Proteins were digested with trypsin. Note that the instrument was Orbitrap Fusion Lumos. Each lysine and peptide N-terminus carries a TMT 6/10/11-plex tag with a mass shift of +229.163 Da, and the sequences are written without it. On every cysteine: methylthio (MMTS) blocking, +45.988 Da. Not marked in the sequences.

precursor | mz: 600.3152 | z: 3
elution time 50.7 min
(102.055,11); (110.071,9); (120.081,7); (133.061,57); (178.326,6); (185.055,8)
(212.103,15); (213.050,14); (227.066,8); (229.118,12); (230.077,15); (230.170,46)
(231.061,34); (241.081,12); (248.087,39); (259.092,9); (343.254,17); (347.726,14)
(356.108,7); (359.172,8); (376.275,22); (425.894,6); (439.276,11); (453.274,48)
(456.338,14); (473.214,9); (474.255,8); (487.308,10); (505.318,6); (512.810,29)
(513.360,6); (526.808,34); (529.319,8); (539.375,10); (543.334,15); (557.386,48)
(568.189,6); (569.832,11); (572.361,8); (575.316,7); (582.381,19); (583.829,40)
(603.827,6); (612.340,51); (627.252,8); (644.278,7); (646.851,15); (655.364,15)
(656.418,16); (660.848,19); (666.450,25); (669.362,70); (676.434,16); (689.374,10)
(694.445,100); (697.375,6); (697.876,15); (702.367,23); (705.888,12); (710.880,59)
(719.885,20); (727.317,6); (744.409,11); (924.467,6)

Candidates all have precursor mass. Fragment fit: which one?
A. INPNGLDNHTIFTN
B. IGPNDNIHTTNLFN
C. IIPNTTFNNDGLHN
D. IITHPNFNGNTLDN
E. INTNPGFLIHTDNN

Answer: D
b and y ions matched in the spectrum: 2 for A, 3 for B, 3 for C, 13 for D and 2 for E.

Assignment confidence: 99%
Ions assigned: immonium H at 110.071, immonium F at 120.081, y1 at 133.061, int PN at 212.103, int LD at 229.118, y2-H2O at 230.077, tag ion at 230.170, y2-NH3 at 231.061, y2 at 248.087, b1 at 343.254, b4++ at 347.726, int PNF at 359.172, b6++ at 453.274, b2 at 456.338, int PNFN at 473.214, b7++ at 526.808, b3-H2O at 539.375, b3 at 557.386, b8-NH3++ at 575.316, b8++ at 583.829, b9-NH3++ at 603.827, b9++ at 612.340, int PNFNGN at 644.278, b10-NH3++ at 660.848, a4 at 666.450, b10++ at 669.362, b4-H2O at 676.434, b4 at 694.445, b11-H2O++ at 710.880, b11++ at 719.885